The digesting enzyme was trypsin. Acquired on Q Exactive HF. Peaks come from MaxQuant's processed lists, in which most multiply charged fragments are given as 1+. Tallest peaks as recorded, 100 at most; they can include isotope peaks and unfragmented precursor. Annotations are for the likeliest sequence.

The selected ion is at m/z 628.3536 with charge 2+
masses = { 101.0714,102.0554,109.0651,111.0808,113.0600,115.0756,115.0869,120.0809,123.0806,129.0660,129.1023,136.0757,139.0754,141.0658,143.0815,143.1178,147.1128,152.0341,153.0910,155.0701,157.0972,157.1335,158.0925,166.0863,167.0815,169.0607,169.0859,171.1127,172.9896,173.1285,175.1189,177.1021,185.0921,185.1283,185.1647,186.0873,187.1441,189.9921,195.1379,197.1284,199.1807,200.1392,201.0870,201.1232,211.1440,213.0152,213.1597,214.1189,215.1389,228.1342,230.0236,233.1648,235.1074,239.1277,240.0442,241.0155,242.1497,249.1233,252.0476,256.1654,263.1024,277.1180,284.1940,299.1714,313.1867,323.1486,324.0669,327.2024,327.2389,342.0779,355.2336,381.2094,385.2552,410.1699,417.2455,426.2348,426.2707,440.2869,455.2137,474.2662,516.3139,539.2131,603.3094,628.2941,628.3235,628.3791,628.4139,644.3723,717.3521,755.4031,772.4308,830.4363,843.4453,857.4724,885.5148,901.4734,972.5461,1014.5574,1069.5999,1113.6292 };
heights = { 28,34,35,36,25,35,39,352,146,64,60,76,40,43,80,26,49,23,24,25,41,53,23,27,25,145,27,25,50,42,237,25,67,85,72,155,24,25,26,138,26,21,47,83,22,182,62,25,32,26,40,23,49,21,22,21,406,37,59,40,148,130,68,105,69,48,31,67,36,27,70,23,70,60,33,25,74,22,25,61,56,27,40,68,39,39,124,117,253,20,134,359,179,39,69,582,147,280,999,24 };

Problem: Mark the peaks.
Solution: {"175.1189": "y1", "474.2662": "y4", "603.3094": "y5", "717.3521": "y6", "830.4363": "y7", "901.4734": "y8", "1014.5574": "y9", "1113.6292": "y10", "143.0815": "b2", "242.1497": "b3", "355.2336": "b4", "426.2707": "b5", "158.0925": "y1-NH3", "115.0869": "a2", "327.2389": "a4", "299.1714": "AIN internal", "102.0554": "Imm-E"}

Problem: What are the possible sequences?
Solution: AAVIAINEAIDR (prob. 0.99)

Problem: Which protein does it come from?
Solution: Ras GTPase-activating-like protein IQGAP1 (IQGAP1, P46940), residues 219 to 230.

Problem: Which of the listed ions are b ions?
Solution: b2, b3, b4 and b5.